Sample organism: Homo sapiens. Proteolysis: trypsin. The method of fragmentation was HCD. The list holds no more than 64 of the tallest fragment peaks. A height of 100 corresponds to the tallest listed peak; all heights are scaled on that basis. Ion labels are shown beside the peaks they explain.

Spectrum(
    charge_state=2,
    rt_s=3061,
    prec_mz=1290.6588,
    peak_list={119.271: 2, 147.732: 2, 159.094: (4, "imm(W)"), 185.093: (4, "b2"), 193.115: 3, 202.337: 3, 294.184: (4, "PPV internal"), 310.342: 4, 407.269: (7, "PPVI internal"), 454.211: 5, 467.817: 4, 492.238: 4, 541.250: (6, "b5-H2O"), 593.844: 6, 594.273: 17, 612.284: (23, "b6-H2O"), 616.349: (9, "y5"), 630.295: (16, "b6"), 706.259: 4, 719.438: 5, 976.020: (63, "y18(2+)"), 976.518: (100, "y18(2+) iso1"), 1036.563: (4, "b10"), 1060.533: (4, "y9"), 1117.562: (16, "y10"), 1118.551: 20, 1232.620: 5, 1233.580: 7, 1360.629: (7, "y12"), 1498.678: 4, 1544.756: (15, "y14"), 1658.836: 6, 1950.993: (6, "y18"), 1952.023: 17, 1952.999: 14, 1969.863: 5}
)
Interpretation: SPSWTAPPVIALQN[+0.9840]GLSEDEALQR (prob. 85%); else SPSWTAPPVIALQ[+0.9840]NGLSEDEALQR (prob. 5%)
Same sequence; the site is what is uncertain.
Mods: deamidation on N14 | Chemical formula: C113H178N30O39 | Calculated monoisotopic mass: 2579.2867 Da | Error: +6.3 ppm | Share of listed intensity explained: 68% | Bond coverage: 7 of 23 | From protein: AN1-type zinc finger protein 2B (ZFAND2B, Q8WV99) | Taxon: Homo sapiens